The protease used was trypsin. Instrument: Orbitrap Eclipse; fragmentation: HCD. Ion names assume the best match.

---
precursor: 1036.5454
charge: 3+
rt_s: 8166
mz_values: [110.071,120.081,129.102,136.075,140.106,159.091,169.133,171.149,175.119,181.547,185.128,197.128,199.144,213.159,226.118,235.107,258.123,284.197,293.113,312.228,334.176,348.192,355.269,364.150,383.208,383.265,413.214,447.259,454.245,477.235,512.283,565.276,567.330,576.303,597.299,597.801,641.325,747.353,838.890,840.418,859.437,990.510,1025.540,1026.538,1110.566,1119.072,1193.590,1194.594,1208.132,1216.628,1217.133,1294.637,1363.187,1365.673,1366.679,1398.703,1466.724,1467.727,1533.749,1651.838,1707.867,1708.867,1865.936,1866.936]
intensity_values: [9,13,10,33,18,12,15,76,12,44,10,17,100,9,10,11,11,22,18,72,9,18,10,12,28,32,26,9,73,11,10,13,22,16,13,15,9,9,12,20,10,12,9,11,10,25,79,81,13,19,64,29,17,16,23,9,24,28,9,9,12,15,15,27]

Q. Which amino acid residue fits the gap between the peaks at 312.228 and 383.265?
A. Subtraction gives 71.037, which matches the residue mass of alanine (A) (71.037).

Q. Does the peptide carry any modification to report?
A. Yes, report carbamidomethylation on K15.

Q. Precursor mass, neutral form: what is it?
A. 3106.614 Da = 3 × (m/z − 1.00728).

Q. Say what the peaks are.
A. 413.214: y3+; 512.283: y4+; 641.325: y5+; 840.418: y7+; 1193.590: y10+; 597.299: y10++; 1294.637: y11+; 1365.673: y12+; 1466.724: y13+; 1651.838: y14+; 1708.867: y15+; 1866.936: y17+; 990.510: y18++; 1119.072: y20++; 1217.133: y22++; 1363.187: y24++; 1398.703: y25++; 199.144: b2+; 312.228: b3+; 383.265: b4+; 129.102: y1-H2O+; 1208.132: y22-H2O++; 171.149: a2+; 355.269: a4+; 169.133: internal PV-CO; 185.128: internal LA; 197.128: internal PV; 213.159: internal VL; 226.118: internal PQ; 235.107: internal AY; 258.123: internal WA; 284.197: internal VLA; 293.113: internal YE; 348.192: internal LAY; 364.150: internal AYE; 383.208: internal PVW; 447.259: internal VLAY; 454.245: internal PVWA; 477.235: internal LAYE; 567.330: internal PVWAI; 110.071: immonium H; 136.075: immonium Y; 159.091: immonium W; 597.801: y10++ M+1; 1194.594: y10+ M+1; 1366.679: y12+ M+1; 1467.727: y13+ M+1

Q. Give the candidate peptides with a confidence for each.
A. VVLAYEPVWAIGTGK[Carbamidomethyl]TATPQQAQEVHEK
Confidence in the match: probable, 90%

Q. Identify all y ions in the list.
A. y3, y4, y5, y7, y10, y11, y12, y13, y14, y15, y17, y18, y20, y22, y24 and y25.